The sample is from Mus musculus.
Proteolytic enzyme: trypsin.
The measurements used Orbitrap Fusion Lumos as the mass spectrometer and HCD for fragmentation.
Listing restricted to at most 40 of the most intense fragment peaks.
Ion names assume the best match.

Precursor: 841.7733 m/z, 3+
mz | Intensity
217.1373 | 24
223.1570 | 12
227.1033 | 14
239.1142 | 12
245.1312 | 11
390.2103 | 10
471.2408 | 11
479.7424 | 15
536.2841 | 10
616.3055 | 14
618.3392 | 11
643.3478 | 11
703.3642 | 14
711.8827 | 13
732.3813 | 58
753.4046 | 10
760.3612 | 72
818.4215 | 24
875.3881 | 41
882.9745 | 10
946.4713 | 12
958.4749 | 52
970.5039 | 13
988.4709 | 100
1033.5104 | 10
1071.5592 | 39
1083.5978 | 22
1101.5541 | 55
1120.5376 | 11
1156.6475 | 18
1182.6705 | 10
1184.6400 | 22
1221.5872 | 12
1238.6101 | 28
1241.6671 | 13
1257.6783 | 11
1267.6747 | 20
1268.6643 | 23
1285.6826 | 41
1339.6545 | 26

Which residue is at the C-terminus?
Arginine [R].

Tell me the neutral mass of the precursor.
Taking the proton mass 1.00728 off the m/z and then multiplying by 3 gives 2522.298 Da.

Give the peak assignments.
  390.21 y3
  616.31 y5
  760.36 y7
  875.39 y8
  988.47 y9
  1101.55 y10
  1238.61 y11
  1339.65 y12
  618.34 b6
  732.38 b7
  958.47 b9
  479.74 b9(2+)
  1071.56 b10
  536.28 b10(2+)
  1184.64 b11
  1285.68 b12
  643.35 b12(2+)
  711.88 b13(2+)
  1221.59 y11-NH3
  1267.67 b12-H2O
  1268.66 b12-NH3
  703.36 b13-NH3(2+)
  1156.65 a11
  227.10 int(PE)
  239.11 int(TH)

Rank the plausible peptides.
  RAAATFNPELITHILDGSPENTR | 99%

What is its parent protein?
Peroxisomal acyl-coenzyme A oxidase 1 (Acox1, Q9R0H0), residues 9 to 31; the same sequence is also encoded elsewhere (other genes: 1).